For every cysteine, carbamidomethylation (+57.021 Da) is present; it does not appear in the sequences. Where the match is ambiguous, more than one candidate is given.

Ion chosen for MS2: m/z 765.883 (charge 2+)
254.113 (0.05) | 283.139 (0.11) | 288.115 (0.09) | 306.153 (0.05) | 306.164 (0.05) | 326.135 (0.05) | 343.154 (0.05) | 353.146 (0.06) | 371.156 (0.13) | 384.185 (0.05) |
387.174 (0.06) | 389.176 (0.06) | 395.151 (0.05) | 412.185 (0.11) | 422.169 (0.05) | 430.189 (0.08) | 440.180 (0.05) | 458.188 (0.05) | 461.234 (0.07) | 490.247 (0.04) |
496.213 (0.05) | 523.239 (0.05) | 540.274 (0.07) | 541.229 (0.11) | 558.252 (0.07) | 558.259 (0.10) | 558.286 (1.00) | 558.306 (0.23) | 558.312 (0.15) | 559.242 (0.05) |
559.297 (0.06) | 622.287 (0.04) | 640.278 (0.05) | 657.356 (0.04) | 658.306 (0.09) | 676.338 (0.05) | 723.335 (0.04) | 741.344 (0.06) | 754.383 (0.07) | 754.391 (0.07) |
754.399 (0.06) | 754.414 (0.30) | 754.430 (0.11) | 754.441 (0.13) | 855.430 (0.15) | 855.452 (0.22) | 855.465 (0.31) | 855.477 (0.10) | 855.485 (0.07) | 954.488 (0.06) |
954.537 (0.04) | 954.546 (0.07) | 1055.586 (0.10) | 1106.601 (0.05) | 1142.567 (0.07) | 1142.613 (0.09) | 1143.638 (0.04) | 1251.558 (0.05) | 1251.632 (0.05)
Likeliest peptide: ADTTSTVTPVPGQEK, very high, 99%
PTMs: none
Monoisotopic mass: 1529.7573 Da
Bond coverage: 9 of 14
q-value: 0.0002
Source protein: Histone-lysine N-methyltransferase EHMT1 (EHMT1, Q9H9B1)
Protein's organism: Homo sapiens
Measured neutral mass: 1529.751 Da
Peak identities: 283.139 [PGQ internal]; 288.115 [b3+]; 371.156 [b4-H2O+]; 412.185 [PGQE internal]; 458.188 [b5-H2O+]; 461.234 [y4+]; 540.274 [y5-H2O+]; 558.286 [y5+]; 559.242 [b6-H2O+]; 657.356 [y6+]; 658.306 [b7-H2O+]; 754.414 [y7+]; 855.452 [y8+]; 954.537 [y9+]; 1055.586 [y10+]; 1142.613 [y11+]

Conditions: The analysed material came from Homo sapiens. Tryptic peptides from 4 µg cell lysate, injected onto 2 m monolithic silica C18 capillary column (100 µm i.d.), 8 h gradient at 500 nL/min, TripleTOF 5600. Sample details: material: induced pluripotent stem cells; strain: 32R1-P32. The sample was digested using trypsin. The experiment used TripleTOF 5600 as its mass spectrometer.